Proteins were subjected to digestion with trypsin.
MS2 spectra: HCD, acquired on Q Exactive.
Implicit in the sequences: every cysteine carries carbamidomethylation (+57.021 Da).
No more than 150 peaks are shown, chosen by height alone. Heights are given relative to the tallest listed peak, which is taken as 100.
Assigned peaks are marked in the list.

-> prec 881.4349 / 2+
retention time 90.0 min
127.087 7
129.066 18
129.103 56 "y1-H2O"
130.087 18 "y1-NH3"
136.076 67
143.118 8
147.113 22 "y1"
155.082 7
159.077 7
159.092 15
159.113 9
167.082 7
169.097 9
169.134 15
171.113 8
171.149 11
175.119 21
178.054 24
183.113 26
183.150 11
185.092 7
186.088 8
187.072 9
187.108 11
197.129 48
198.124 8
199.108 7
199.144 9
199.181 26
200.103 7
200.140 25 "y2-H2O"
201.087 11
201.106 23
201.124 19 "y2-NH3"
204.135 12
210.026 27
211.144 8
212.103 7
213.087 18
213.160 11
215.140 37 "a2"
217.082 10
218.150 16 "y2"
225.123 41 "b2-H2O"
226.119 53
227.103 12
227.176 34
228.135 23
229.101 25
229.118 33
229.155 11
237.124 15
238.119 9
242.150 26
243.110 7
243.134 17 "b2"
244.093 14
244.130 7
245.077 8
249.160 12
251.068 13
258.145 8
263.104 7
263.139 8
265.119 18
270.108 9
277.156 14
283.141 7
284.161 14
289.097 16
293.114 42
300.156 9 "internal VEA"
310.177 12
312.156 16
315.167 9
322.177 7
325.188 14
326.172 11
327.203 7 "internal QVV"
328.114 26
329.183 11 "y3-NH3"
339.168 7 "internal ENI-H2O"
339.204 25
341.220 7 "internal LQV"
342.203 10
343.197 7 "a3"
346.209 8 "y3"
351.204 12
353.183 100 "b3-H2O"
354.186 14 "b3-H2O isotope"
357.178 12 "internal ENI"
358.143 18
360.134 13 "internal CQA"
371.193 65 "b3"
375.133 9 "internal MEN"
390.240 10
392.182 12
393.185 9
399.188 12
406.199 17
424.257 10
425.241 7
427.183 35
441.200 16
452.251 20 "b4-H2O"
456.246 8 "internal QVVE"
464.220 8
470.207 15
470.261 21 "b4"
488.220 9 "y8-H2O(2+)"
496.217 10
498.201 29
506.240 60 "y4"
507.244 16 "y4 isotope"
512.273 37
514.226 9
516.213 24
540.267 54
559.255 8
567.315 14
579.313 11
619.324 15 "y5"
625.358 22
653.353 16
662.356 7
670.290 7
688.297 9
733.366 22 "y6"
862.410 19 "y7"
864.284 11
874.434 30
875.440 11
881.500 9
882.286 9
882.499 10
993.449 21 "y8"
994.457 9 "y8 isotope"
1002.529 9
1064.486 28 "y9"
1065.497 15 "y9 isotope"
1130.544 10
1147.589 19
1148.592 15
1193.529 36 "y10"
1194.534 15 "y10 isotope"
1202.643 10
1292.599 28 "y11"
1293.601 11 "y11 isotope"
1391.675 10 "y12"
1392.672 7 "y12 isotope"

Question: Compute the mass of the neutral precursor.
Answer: 1760.855 Da = 2 × (m/z − 1.00728).

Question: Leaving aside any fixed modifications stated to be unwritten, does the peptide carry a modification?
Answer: Modifications to report: none.

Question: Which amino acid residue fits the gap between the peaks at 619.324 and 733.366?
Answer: The peaks are 114.042 apart, matching asparagine (N) with residue mass 114.043.

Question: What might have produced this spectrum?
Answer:
- ELQVVEAMENICQAK [very strong]